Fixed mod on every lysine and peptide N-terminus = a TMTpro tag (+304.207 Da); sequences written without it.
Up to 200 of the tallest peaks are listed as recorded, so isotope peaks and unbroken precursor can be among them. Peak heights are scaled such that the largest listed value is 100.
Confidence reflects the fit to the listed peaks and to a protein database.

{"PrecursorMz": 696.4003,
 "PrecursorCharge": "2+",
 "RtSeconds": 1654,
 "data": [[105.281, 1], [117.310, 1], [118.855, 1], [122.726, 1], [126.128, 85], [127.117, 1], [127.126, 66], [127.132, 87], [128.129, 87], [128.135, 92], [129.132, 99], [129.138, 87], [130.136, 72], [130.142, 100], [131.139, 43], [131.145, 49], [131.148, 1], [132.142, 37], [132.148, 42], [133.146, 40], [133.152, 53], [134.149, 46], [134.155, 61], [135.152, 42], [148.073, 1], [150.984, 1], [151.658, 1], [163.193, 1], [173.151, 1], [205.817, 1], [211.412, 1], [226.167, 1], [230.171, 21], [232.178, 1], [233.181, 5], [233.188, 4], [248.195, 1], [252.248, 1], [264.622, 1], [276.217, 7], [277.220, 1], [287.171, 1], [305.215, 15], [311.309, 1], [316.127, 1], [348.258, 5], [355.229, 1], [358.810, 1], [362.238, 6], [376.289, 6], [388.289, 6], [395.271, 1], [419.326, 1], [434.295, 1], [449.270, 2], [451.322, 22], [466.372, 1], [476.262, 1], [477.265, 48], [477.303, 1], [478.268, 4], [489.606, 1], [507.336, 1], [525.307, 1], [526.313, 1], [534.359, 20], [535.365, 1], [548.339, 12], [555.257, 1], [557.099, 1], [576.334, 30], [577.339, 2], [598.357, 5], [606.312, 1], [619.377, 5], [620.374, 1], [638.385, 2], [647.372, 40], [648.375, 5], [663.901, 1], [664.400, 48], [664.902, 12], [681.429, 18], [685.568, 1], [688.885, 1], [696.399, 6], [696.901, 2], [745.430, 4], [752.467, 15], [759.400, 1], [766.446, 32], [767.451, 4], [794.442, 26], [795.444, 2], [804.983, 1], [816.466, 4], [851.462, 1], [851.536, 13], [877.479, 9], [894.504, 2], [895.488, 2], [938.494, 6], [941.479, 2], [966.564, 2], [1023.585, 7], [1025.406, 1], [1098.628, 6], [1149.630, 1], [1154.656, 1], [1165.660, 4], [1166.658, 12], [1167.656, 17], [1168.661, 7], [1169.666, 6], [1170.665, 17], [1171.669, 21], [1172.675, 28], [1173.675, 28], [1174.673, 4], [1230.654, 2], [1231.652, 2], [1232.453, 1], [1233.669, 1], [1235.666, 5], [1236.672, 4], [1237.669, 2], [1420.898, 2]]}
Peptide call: GDVAFM(ox)K
Probability: 99%
PTMs: oxidation on M6
Chemical formula: C50[13C]14H104N10[15N]4O17S
Matched intensity: 85%
Bonds covered: 6 of 6
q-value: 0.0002
From protein: Inhibitor of carbonic anhydrase (Inhca, Q9DBD0)
Residues: 550-556
Neutral mass: 1390.786 Da
Stretches of unproven order: none
Fragment assignments:
reporter ion: 130.142
reporter ion: 129.132
reporter ion: 128.135
reporter ion: 128.129
reporter ion: 129.138
reporter ion: 127.132
reporter ion: 126.128
reporter ion: 130.136
reporter ion: 127.126
reporter ion: 134.155
reporter ion: 133.152
reporter ion: 131.145
b2: 477.265
prec-CH4SO++: 664.400
reporter ion: 134.149
reporter ion: 131.139
reporter ion: 132.148
reporter ion: 135.152
reporter ion: 133.146
b4: 647.372
reporter ion: 132.142
a5: 766.446
b3: 576.334
b5: 794.442
y1: 451.322
y2-CH4SO: 534.359
y3-CH4SO: 681.429
cleaved tag: 305.215
y4-CH4SO: 752.467
y5-CH4SO: 851.536
prec-CH4SO++ 13C: 664.902
a3: 548.339
b6-CH4SO: 877.479
b1: 362.238
prec++: 696.399
y2: 598.357
a4: 619.377
b4 13C: 648.375
y4: 816.466
a5 13C: 767.451
y3: 745.430
b2 13C: 478.268
b5 13C: 795.444
y6-CH4SO: 966.564
a2: 449.270
b6: 941.479
b3 13C: 577.339
prec++ 13C: 696.901
y2-CH4SO 13C: 535.365
reporter ion: 131.148
y1-NH3: 434.295

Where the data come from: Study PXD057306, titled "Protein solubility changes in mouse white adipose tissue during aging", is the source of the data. The analysed material came from Mus musculus. The study examines how protein solubility (the insoluble proteome) changes in mouse white adipose tissue with aging. Soluble and insoluble tissue fractions were labeled with 18-plex TMT, pooled into one mix, and analyzed as a series of basic pH reverse phase fractions. Sample details: run type: fraction series; material: white adipose tissue; fraction: basic pH reverse phase fraction 34. The peptides result from digestion with trypsin. Fragment spectra were generated by HCD and measured on Q Exactive HF.